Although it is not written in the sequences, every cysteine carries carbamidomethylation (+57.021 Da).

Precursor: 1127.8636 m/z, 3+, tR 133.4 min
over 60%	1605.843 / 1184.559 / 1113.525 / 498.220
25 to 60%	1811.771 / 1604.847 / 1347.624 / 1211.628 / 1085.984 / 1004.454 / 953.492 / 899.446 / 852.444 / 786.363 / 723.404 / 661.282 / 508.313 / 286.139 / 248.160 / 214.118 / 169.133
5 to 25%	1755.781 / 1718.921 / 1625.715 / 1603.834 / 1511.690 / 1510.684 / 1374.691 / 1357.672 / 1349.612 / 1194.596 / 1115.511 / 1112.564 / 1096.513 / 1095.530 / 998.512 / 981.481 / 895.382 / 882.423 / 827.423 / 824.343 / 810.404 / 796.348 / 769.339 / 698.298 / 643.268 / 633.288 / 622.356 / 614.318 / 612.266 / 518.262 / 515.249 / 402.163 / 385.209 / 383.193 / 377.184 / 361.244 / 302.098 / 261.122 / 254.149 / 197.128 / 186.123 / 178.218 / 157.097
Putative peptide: GVEVTDNALVNVYPVGEDYYACTETNFITK (secure)
Molecular formula: C150H225N35O52S; Calculated monoisotopic mass: 3380.5759 Da; Error: -2.0 ppm; Backbone bonds with an ion: 22 of 29; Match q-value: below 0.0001; Measured neutral mass: 3380.569 Da
What each peak is: [(157.097, "b2"), (169.133, "internal PV-CO"), (186.123, "internal VN-CO"), (197.128, "internal PV"), (214.118, "internal VN"), (248.160, "y2"), (254.149, "internal PVG"), (261.122, "internal YP"), (286.139, "b3"), (302.098, "internal GED"), (361.244, "y3"), (377.184, "internal NVY"), (383.193, "internal PVGE"), (385.209, "b4"), (402.163, "internal TDNA"), (498.220, "internal PVGED"), (508.313, "y4"), (622.356, "y5"), (661.282, "internal PVGEDY"), (698.298, "b7-NH3"), (723.404, "y6"), (769.339, "b8-NH3"), (786.363, "b8"), (852.444, "y7"), (882.423, "b9-NH3"), (899.446, "b9"), (953.492, "y8"), (981.481, "b10-NH3"), (998.512, "b10"), (1004.454, "y17^2+"), (1085.984, "y18^2+"), (1095.530, "b11-NH3"), (1112.564, "b11"), (1113.525, "y9"), (1184.559, "y10"), (1194.596, "b12-NH3"), (1211.628, "b12"), (1347.624, "y11"), (1357.672, "b13-NH3"), (1374.691, "b13"), (1510.684, "y12"), (1511.690, "y12 isotope"), (1625.715, "y13"), (1811.771, "y15")]

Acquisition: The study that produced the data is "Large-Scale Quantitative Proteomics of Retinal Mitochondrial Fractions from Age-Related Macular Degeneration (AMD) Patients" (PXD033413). Origin (species): Homo sapiens. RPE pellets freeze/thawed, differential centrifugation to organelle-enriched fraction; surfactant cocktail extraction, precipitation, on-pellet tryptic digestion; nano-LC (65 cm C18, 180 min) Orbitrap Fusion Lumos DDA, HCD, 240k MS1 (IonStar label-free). Sample details: material: retinal pigment epithelium, organelle-enriched fraction; clinical group: early AMD (Minnesota Grading System stage 2). The proteins underwent trypsin digestion. Measurements were performed with Orbitrap Fusion Lumos as the instrument.